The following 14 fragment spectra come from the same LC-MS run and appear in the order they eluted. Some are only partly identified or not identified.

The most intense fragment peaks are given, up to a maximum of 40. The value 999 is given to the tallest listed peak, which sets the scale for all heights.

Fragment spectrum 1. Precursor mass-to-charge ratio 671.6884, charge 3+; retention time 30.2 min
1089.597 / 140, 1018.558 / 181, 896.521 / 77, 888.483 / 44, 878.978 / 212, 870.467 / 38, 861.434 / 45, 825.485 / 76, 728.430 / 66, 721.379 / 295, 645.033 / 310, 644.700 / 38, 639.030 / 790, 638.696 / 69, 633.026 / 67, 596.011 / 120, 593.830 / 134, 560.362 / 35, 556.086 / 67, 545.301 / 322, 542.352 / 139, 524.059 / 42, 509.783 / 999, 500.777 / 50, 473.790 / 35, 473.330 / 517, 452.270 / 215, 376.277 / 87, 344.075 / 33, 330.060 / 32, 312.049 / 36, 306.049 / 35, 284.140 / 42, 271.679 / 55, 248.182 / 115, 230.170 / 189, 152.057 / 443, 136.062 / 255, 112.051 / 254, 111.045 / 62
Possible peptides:
1) (+229.16)-K(+229.16)NSDDAPWS(+79.97)PK(+229.16) as its M+1 isotope | 0.99
Molecular formula: C78[13C]12H142N18[15N]3O28P
Protein match: Histone lysine demethylase PHF8 (PHF8, Q9UPP1)
Residues: 872-882
Peak annotations: 509.783 b(5)^2+, 639.030 precursor-H3PO4^3+ isotope, 473.330 y(2), 545.301 b(6)^2+, 721.379 b(9)-H3PO4^2+, 452.270 b(4)^2+, 230.170 tag ion, 1018.558 b(5), 1089.597 b(6), 542.352 y(3)-H3PO4, 593.830 b(7)^2+, 376.277 y(1), 896.521 y(6)-H3PO4, 825.485 y(5)-H3PO4, 638.696 precursor-H3PO4^3+, 728.430 y(4)-H3PO4, 271.679 y(3)-H3PO4^2+, 500.777 b(5)-H2O^2+, 284.140 internal PW

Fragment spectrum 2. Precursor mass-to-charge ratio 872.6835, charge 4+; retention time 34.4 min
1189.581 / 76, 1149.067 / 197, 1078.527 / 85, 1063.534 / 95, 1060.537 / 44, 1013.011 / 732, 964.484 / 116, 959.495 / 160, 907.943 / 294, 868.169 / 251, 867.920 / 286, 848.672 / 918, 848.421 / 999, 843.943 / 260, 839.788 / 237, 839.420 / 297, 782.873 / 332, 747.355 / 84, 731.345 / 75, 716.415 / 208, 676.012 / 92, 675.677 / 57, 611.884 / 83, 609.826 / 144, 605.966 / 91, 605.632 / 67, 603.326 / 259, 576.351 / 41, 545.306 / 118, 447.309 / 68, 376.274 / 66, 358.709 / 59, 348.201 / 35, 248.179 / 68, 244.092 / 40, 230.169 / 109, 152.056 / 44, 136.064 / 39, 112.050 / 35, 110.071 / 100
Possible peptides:
1) [+229.1629]-ASTNIQDTEGNTPLHLAC[+58.0055]DEERVEEAK[+229.1629] as its M+1 isotope | 0.85
Protein match: 26S proteasome non-ATPase regulatory subunit 10 (PSMD10, O75832)
Residues: 163-189
Peak annotations: 867.920 precursor-H2O^4+, 603.326 b(4), 868.169 precursor-NH3^4+, 716.415 b(5), 959.495 b(7), 609.826 y(8)^2+, 545.306 y(7)^2+, 230.169 tag ion, 110.071 imm. H, 676.012 y(15)^3+, 605.966 y(13)^3+, 1189.581 b(9), 447.309 y(2), 376.274 y(1), 1060.537 b(8), 576.351 y(3), 348.201 internal PLH

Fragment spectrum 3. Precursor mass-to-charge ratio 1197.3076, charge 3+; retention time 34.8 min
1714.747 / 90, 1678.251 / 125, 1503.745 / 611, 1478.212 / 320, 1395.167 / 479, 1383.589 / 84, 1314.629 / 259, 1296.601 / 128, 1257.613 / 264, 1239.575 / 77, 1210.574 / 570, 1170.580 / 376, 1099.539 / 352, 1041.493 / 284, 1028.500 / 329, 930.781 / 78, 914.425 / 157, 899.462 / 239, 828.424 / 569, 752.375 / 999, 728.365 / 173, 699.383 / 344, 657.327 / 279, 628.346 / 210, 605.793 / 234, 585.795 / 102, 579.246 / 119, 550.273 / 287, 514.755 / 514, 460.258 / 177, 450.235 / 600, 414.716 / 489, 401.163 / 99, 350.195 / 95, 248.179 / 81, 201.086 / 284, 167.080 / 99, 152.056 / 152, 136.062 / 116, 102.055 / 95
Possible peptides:
1) [+229.1629]-AFGSGDYTAAIAFLDK[+229.1629]ILEVC[+58.0055]VWDAELR | 0.60
Peak annotations: 752.375 y(12)^2+, 1503.745 y(12), 1170.580 b(10), 1099.539 b(9), 1028.500 b(8), 102.055 imm. E

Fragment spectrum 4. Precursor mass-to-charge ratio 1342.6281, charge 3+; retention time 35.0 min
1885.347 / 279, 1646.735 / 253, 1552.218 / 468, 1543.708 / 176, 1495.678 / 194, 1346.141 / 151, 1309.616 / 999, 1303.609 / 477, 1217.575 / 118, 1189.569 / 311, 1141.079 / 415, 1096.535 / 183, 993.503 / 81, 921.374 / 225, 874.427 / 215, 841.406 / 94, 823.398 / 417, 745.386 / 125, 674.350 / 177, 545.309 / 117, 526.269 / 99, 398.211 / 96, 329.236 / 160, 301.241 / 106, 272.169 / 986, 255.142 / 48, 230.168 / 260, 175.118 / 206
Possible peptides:
1) (+229.16)-VSEEAESQQQWDTSK(+229.16)GEQVSQNGLPAEQGS(+79.97)PR as its M+1 isotope | 0.50
2) (+229.16)-VSEEAESQQQWDTSK(+229.16)GEQVSQN(+0.98)GLPAEQGS(+79.97)PR | 0.35
The 1 Da shift has two readings: isotope or deamidation.
Protein match: Spectrin beta chain, non-erythrocytic 1 (SPTBN1, Q01082)
Residues: 2109-2140
Peak annotations (first sequence): 272.169 y(2), 823.398 y(8)-H3PO4, 1141.079 y(20)-H3PO4^2+, 1189.569 b(17)^2+, 230.168 tag ion, 1646.735 b(12), 921.374 y(8), 874.427 b(6), 175.118 y(1), 1096.535 b(15)^2+, 674.350 b(4), 329.236 b(1), 745.386 b(5), 1217.575 b(9), 545.309 b(3), 301.241 a(1), 526.269 y(5)-H3PO4, 398.211 y(4)-H3PO4, 993.503 y(10)-H3PO4, 255.142 y(2)-NH3

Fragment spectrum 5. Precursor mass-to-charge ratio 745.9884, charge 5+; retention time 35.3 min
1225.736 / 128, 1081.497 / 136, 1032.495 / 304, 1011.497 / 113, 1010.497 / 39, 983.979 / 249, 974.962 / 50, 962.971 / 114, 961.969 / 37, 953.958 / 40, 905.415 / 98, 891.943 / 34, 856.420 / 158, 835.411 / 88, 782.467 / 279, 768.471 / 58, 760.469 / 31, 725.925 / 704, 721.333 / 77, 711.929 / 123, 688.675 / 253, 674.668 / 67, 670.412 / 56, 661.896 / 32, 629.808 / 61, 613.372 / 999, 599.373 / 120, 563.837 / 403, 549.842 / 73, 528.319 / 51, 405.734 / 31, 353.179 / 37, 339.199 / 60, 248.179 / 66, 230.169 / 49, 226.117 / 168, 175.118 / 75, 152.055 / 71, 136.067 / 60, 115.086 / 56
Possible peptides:
1) (+229.16)-K(+229.16)WPQGAVPQLPPSAPATSEMTTT(+79.97)PERPRR as its M+1 isotope | 0.35
2) (+229.16)-K(+229.16)WPQGAVPQLPPSAPATS(+79.97)EMTTTPERPRR as its M+1 isotope | 0.25
3) (+229.16)-K(+229.16)WPQGAVPQLPPSAPATSEMTT(+79.97)TPERPRR as its M+1 isotope | 0.10
4) (+229.16)-K(+229.16)WPQGAVPQLPPSAPATSEMT(+79.97)TTPERPRR as its M+1 isotope | 0.10
Same sequence; the site is what is uncertain.
Peak annotations (first sequence): 613.372 b(7)^2+, 725.925 b(9)^2+, 563.837 b(6)^2+, 782.467 b(10)^2+, 983.979 y(18)-H3PO4^2+, 226.117 internal PQ, 856.420 y(15)-H3PO4^2+, 1081.497 y(19)^2+, 1225.736 b(7), 905.415 y(15)^2+, 721.333 y(19)^3+, 175.118 y(1), 339.199 internal PQL, 528.319 b(5)^2+, 230.169 tag ion, 353.179 internal PPSA, 891.943 y(16)-H3PO4^2+, 661.896 b(8)^2+, 405.734 y(6)^2+

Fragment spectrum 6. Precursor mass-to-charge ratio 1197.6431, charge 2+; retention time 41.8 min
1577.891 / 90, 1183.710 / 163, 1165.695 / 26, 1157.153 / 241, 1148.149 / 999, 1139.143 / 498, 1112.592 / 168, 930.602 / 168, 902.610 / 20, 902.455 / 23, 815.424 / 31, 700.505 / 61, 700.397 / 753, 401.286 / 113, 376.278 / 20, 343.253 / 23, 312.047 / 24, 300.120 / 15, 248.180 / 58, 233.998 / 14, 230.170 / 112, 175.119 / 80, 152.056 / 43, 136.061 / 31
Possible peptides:
1) (+229.16)-IK(+229.16)TEPSS(+79.97)PLSDPSDIIR as its M+1 isotope | 0.90
2) (+229.16)-IK(+229.16)TEPS(+79.97)SPLSDPSDIIR as its M+1 isotope | 0.05
Same sequence; the site is what is uncertain.
Molecular formula: C96[13C]8H176N23[15N]2O36P
Protein match: Zinc finger and BTB domain-containing protein 21 (ZBTB21, Q9ULJ3)
Residues: 429-445
Peak annotations (first sequence): 1148.149 precursor-H3PO4^2+, 700.397 y(6), 1112.592 y(10), 930.602 b(4), 1183.710 b(7)-H3PO4, 401.286 y(3), 230.170 tag ion, 175.119 y(1), 700.505 b(2), 815.424 y(7), 902.455 y(8), 343.253 b(1), 902.610 a(4), 300.120 internal SDP

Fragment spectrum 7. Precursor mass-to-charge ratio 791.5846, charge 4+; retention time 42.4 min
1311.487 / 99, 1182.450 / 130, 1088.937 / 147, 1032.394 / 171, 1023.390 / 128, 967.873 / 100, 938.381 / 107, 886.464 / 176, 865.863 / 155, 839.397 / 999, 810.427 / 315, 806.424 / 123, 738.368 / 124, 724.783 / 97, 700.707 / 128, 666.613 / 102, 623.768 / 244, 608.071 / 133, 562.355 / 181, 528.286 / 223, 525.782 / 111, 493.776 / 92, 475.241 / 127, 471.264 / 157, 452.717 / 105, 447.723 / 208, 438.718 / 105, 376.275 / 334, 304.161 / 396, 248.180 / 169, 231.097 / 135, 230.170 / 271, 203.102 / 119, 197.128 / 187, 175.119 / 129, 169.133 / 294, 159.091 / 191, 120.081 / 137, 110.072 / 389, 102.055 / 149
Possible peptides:
1) (+229.16)-TYEDM(+15.99)TLEELEDHEDEFNEEDER as its M+1 isotope | 0.90
Molecular formula: C128[13C]4H193N30[15N]O57S
Protein match: Phosducin-like protein 3 (PDCL3, Q9H2J4)
Residues: 47-69
Peak annotations: 304.161 y(2), 110.072 imm. H, 230.170 tag ion, 1032.394 y(16)^2+, 102.055 imm. E, 1088.937 y(17)^2+, 120.081 imm. F, 1182.450 y(9), 175.119 y(1), 1023.390 y(16)-H2O^2+, 938.381 y(7), 967.873 y(15)^2+, 1311.487 y(10), 724.783 y(11)^2+

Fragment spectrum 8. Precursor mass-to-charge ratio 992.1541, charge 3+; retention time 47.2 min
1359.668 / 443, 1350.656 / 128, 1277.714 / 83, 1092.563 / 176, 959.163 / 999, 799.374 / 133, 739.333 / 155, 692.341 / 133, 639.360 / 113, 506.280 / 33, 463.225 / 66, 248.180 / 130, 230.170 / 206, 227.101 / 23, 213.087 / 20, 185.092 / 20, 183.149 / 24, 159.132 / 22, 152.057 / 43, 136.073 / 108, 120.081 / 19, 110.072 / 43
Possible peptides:
1) (+229.16)-FEADLK(+229.16)DK(+229.16)MEGS(+79.97)DFESSGGR as its M+2 isotope | 0.90
Molecular formula: C116[13C]12H202N28[15N]3O45PS
Protein match: Inhibitor of growth protein 5 (ING5, Q8WYH8)
Residues: 107-126
Peak annotations: 230.170 tag ion, 739.333 y(7), 799.374 y(13)-H3PO4^2+, 692.341 b(4), 639.360 b(7)^2+, 1277.714 b(7), 463.225 y(5), 506.280 b(2), 120.081 imm. F

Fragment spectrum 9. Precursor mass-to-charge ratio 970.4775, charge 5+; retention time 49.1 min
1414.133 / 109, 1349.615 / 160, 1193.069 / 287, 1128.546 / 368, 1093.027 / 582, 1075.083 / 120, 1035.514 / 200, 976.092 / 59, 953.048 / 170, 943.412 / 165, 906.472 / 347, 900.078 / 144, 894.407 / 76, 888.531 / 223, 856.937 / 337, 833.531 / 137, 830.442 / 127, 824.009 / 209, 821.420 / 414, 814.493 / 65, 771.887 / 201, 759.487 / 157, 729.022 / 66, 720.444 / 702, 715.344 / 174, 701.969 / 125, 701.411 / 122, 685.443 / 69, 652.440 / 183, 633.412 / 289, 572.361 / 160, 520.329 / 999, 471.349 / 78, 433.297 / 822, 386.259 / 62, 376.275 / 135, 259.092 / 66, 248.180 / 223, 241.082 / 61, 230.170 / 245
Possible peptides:
1) [+229.1629]-C[+58.0055]GS[+79.9663]GPVHISGQHLVAVEEDAESEDEEEEDVK[+229.1629]LLSISGK[+229.1629] as its M+1 isotope | 0.55
2) [+229.1629]-C[+58.0055]GSGPVHIS[+79.9663]GQHLVAVEEDAESEDEEEEDVK[+229.1629]LLSISGK[+229.1629] as its M+1 isotope | 0.35
Same sequence; the site is what is uncertain.
Protein match: Nucleophosmin (NPM1, P06748)
Residues: 104-141
Peak annotations (first sequence): 520.329 y(3), 433.297 y(2), 720.444 y(5), 1093.027 b(19)-H3PO4^2+, 821.420 b(14)-H3PO4^2+, 1128.546 b(20)-H3PO4^2+, 906.472 b(16)-H3PO4^2+, 856.937 b(15)-H3PO4^2+, 633.412 y(4), 1193.069 b(21)-H3PO4^2+, 230.170 tag ion, 888.531 y(12)^2+, 824.009 y(11)^2+, 771.887 b(13)-H3PO4^2+, 1035.514 b(18)-H3PO4^2+, 652.440 y(8)^2+, 715.344 b(12)-H3PO4^2+, 953.048 y(13)^2+, 572.361 internal DVK[+229.1629], 759.487 y(10)^2+, 833.531 y(6), 376.275 y(1), 701.969 y(9)^2+, 1075.083 y(15)^2+, 471.349 internal K[+229.1629]L, 685.443 internal DVK[+229.1629]L, 259.092 internal EE, 241.082 internal EE-H2O

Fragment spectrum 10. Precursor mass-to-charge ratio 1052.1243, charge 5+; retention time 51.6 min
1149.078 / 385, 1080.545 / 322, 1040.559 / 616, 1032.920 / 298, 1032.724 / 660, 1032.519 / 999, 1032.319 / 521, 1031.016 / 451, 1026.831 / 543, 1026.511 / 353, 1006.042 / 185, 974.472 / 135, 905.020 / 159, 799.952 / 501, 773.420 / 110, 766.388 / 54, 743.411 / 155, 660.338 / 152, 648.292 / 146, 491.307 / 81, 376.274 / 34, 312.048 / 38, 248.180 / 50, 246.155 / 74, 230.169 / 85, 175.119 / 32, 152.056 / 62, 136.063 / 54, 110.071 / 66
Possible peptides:
1) (+229.16)-ESVDLPEEK(+229.16)LPISDS(+79.97)PPDTQEIHVIEQEK(+229.16)LEAQDSGEEAR as its M+2 isotope | 0.65
2) (+229.16)-ESVDLPEEK(+229.16)LPISDS(+79.97)PPDTQ(+0.98)EIHVIEQEK(+229.16)LEAQDSGEEAR as its M+1 isotope | 0.15
3) (+229.16)-ESVDLPEEK(+229.16)LPIS(+79.97)DSPPDTQEIHVIEQEK(+229.16)LEAQDSGEEAR as its M+2 isotope | 0.05
Protein match: Protein ELYS (AHCTF1, Q8WYP5)
Residues: 1499-1538
Peak annotations (first sequence): 1040.559 b(15)-H3PO4^2+, 799.952 b(10)^2+, 1031.016 y(16)^2+, 1149.078 y(18)^2+, 1026.511 y(25)^3+, 1080.545 y(17)^2+, 1006.042 b(14)^2+, 905.020 b(12)^2+, 743.411 b(9)^2+, 660.338 b(4), 648.292 y(6), 974.472 y(15)^2+, 773.420 b(5), 230.169 tag ion, 246.155 y(2), 110.071 imm. H, 766.388 y(18)^3+, 175.119 y(1)

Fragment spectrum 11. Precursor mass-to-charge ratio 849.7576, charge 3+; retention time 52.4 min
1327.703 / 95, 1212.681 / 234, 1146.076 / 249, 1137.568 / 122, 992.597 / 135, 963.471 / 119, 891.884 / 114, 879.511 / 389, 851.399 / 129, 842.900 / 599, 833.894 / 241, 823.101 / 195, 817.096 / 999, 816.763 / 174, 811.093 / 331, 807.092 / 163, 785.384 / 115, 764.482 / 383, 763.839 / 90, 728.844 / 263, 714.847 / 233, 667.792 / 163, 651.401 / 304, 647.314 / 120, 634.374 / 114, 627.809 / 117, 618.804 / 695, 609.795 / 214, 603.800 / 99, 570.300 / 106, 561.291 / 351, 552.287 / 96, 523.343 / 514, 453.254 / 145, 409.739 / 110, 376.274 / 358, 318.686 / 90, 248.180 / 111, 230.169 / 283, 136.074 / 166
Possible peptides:
1) (+229.16)-YSRLS(+79.97)STDDGYIDLQFK(+229.16) as its M+1 isotope | 0.85
2) (+229.16)-YSRLSS(+79.97)TDDGYIDLQFK(+229.16) as its M+1 isotope | 0.10
3) (+229.16)-YS(+79.97)RLSSTDDGYIDLQFK(+229.16) as its M+1 isotope | 0.05
Same sequence; the site is what is uncertain.
Molecular formula: C105[13C]8H175N24[15N]2O38P
Protein match: Transmembrane protein 230 (TMEM230, Q96A57)
Residues: 19-35
Peak annotations (first sequence): 817.096 precursor-H3PO4^3+ isotope, 618.804 b(9)-H3PO4^2+, 842.900 b(13)-H3PO4^2+, 523.343 y(2), 879.511 y(5), 764.482 y(4), 376.274 y(1), 561.291 b(8)-H3PO4^2+, 651.401 y(3), 230.169 tag ion, 728.844 b(11)-H3PO4^2+, 1212.681 y(8), 816.763 precursor-H3PO4^3+, 136.074 imm. Y, 667.792 b(9)^2+, 453.254 b(6)-H3PO4^2+, 992.597 y(6), 647.314 b(10)-H3PO4^2+, 963.471 b(15)-H3PO4^2+, 785.384 b(12)-H3PO4^2+, 634.374 y(3)-NH3, 891.884 b(13)^2+, 409.739 b(5)-H3PO4^2+, 1327.703 y(9), 318.686 b(3)^2+

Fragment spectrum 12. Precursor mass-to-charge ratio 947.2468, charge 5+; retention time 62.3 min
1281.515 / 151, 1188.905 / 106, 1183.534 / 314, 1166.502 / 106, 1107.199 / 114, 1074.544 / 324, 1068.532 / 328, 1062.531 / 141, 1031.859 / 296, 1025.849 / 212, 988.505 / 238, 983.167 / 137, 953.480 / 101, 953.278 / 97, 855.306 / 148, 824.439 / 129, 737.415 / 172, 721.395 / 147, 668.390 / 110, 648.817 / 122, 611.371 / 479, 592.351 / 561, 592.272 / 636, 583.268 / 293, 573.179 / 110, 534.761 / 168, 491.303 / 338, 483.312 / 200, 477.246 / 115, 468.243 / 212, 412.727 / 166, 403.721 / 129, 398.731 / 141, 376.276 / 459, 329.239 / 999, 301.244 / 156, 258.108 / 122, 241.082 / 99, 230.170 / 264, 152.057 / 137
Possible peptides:
1) (+229.16)-VPGQGS(+79.97)SEDDLQEEEQIEQAIK(+229.16)EHLNQGSS(+79.97)QETDK(+229.16) as its M+2 isotope | 0.30
2) (+229.16)-VPGQGS(+79.97)SEDDLQEEEQIEQAIK(+229.16)EHLNQGS(+79.97)SQETDK(+229.16) as its M+2 isotope | 0.25
3) (+229.16)-VPGQGSS(+79.97)EDDLQEEEQIEQAIK(+229.16)EHLNQGSS(+79.97)QETDK(+229.16) as its M+2 isotope | 0.10
4) (+229.16)-VPGQGSS(+79.97)EDDLQEEEQIEQAIK(+229.16)EHLNQGS(+79.97)SQETDK(+229.16) as its M+2 isotope | 0.10
Same sequence; the site is what is uncertain.
Peak annotations (first sequence): 329.239 b(1), 592.351 y(3), 611.371 b(4), 376.276 y(1), 491.303 y(2), 1183.534 b(10)-H3PO4, 230.170 tag ion, 483.312 b(3), 737.415 b(6)-H3PO4, 301.244 a(1), 1281.515 b(10), 721.395 y(4), 1062.531 y(8)-H3PO4, 824.439 b(7)-H3PO4, 258.108 internal QE, 668.390 b(5), 1166.502 b(9), 1188.905 y(26)^3+, 953.480 b(8)-H3PO4

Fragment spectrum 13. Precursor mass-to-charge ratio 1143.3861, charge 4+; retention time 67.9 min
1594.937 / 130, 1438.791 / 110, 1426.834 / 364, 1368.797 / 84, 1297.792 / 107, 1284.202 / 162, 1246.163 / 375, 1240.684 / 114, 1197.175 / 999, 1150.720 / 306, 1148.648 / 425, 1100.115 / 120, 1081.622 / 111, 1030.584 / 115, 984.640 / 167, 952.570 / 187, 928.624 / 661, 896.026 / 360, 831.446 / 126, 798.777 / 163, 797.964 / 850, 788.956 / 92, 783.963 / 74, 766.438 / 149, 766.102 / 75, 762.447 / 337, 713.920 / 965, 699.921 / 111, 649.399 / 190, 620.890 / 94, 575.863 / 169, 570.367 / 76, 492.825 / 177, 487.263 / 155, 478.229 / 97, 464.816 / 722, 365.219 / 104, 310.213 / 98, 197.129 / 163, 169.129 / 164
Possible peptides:
1) (+229.16)-K(+229.16)ILDPNTGEPAPVLSSPPPADVSTFLAFPS(+79.97)PEK(+229.16)LLR as its M+2 isotope | 0.90
Molecular formula: C199[13C]12H339N45[15N]3O61P
Protein match: Ran GTPase-activating protein 1 (RANGAP1, P46060)
Residues: 413-448
Peak annotations: 1197.175 y(20)-H3PO4^2+, 713.920 b(9)^2+, 797.964 b(11)^2+, 464.816 b(4)^2+, 928.624 b(4), 1148.648 y(19)-H3PO4^2+, 1246.163 y(20)^2+, 1426.834 b(9), 896.026 b(13)^2+, 762.447 b(10)^2+, 1150.720 y(8)-H3PO4, 649.399 b(8)^2+, 952.570 b(14)^2+, 492.825 y(6)^2+, 575.863 y(8)-H3PO4^2+, 984.640 y(6), 197.129 internal PV, 1284.202 y(22)-H3PO4^2+, 1594.937 b(11), 1100.115 y(18)-H3PO4^2+, 1240.684 y(21)-H3PO4^2+, 1297.792 b(8), 365.219 internal PAPV, 310.213 internal PVL, 478.229 internal PPPAD, 620.890 b(7)^2+, 788.956 b(11)-H2O^2+, 570.367 b(6)^2+

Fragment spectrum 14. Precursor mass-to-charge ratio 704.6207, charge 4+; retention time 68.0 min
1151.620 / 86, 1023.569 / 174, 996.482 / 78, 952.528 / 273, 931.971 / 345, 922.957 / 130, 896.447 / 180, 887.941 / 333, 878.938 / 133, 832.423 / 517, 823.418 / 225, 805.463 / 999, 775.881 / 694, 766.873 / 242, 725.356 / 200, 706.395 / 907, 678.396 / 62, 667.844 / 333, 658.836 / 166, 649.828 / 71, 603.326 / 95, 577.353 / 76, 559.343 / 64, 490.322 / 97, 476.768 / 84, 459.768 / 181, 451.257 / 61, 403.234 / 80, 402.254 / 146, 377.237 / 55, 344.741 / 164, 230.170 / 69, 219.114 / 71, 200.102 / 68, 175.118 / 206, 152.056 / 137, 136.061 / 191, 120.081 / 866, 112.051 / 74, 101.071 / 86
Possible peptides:
1) (+229.16)-FLSEVFAQLTDEATDDDK(+229.16)RR as its M+1 isotope | 0.99
Molecular formula: C117[13C]8H198N30[15N]2O41
Protein match: Serine/threonine-protein phosphatase 4 regulatory subunit 3B (PPP4R3B, Q5MIZ7)
Residues: 312-331
Peak annotations: 805.463 b(5), 706.395 b(4), 120.081 imm. F, 775.881 y(11)^2+, 832.423 y(12)^2+, 931.971 y(14)^2+, 667.844 y(9)^2+, 887.941 y(13)-NH3^2+, 952.528 b(6), 766.873 y(11)-H2O^2+, 823.418 y(12)-H2O^2+, 175.118 y(1), 725.356 y(10)^2+, 459.768 y(5)^2+, 896.447 y(13)^2+, 1023.569 b(7), 658.836 y(9)-H2O^2+, 344.741 y(3)^2+, 402.254 y(4)^2+, 922.957 y(14)-H2O^2+, 490.322 b(2), 603.326 y(8)^2+, 101.071 imm. Q, 1151.620 b(8), 577.353 b(3), 219.114 internal FA, 230.170 tag ion, 200.102 internal AQ, 559.343 b(3)-H2O, 678.396 a(4), 451.257 y(5)-NH3^2+, 377.237 b(1)

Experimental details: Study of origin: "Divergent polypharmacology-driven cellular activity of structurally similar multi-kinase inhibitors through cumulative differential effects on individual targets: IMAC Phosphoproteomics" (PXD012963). Sample organism: Homo sapiens. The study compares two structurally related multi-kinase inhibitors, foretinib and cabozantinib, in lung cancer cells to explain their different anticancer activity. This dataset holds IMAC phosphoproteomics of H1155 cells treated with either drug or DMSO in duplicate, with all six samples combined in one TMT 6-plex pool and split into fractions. Sample details: strain: NCI-H1155; material: cells; health: lung cancer cell line; dose: 1 µM; time: 3 h; extract: IMAC phosphopeptide enrichment; tmt channels: DMSO vehicle, foretinib, cabozantinib (duplicates each). The protease used was trypsin. Tandem mass spectra were obtained on Q Exactive.